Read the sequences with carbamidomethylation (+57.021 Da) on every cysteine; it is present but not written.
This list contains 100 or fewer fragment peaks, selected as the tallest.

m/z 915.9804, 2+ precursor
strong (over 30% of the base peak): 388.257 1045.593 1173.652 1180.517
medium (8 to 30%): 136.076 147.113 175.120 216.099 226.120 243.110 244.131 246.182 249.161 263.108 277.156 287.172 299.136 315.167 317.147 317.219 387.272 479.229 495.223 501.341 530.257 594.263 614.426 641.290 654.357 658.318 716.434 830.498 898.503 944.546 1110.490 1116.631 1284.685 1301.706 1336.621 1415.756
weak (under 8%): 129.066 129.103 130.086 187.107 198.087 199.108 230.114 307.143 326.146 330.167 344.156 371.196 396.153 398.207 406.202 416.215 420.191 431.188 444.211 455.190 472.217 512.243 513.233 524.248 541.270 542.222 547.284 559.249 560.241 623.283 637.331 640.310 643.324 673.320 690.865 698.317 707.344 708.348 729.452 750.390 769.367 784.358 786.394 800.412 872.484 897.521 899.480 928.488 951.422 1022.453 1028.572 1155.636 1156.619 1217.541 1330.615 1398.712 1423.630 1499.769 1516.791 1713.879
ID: VSGATNQGATNTDLIAAVK (firm)
Elemental formula: C76H131N23O29
Theoretical neutral mass: 1829.9483 Da
Matched intensity: 62%
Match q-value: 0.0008
Specificity: one end was not made by the enzyme
Order not shown by the fragments: V1-S2
Fragment matches:
  129.066 GA internal
  129.103 y1-H2O
  130.086 y1-NH3
  147.113 y1
  187.107 b2
  198.087 TN-H2O internal
  216.099 TN internal
  226.120 b3-H2O
  230.114 GAT internal
  243.110 NQ internal
  244.131 b3
  246.182 y2
  287.172 a4
  299.136 TNT-H2O internal
  315.167 b4
  317.147 TNT internal
  317.219 y3
  326.146 TNQ-H2O internal
  330.167 TDL internal
  344.156 TNQ internal
  388.257 y4
  398.207 b5-H2O
  416.215 b5
  444.211 NTDL internal
  501.341 y5
  512.243 b6-H2O
  513.233 b6-NH3
  530.257 b6
  614.426 y6
  640.310 b7-H2O
  641.290 b7-NH3
  658.318 b7
  698.317 b8-NH3
  729.452 y7
  750.390 y15-NH3++
  830.498 y8
  944.546 y9
  1028.572 y10-NH3
  1045.593 y10
  1116.631 y11
  1155.636 y12-H2O
  1156.619 y12-NH3
  1173.652 y12
  1217.541 b13
  1284.685 y13-NH3
  1301.706 y13
  1330.615 b14
  1415.756 y14
  1499.769 y15-NH3
  1516.791 y15
  1713.879 y18-H2O

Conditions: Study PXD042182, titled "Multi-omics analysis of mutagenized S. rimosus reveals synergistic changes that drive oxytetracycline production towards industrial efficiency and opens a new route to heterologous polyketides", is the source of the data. Sample from Streptomyces rimosus subsp. rimosus. Cleavage enzyme: trypsin. These spectra were measured on Q Exactive HF. Fragment m/z values are singly charged equivalents where a charge could be assigned, and as recorded otherwise.